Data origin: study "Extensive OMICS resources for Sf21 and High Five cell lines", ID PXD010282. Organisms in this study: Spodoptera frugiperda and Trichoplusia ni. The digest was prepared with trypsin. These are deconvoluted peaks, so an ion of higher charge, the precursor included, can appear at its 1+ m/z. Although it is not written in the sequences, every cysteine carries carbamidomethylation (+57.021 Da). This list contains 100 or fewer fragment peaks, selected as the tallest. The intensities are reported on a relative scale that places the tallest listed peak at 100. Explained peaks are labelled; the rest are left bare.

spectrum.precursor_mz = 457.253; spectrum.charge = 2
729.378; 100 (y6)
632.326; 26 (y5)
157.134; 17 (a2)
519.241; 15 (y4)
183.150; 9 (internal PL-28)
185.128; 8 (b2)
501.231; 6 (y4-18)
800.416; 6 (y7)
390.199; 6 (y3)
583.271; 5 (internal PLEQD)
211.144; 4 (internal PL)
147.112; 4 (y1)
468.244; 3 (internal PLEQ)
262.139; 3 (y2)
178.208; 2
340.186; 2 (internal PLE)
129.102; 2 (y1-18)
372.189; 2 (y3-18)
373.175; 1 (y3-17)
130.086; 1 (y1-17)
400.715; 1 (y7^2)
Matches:
* IAPLEQDK (prob. 99%)
Mods: none | Theoretical neutral mass: 912.4916 Da | Intensity explained: 99% | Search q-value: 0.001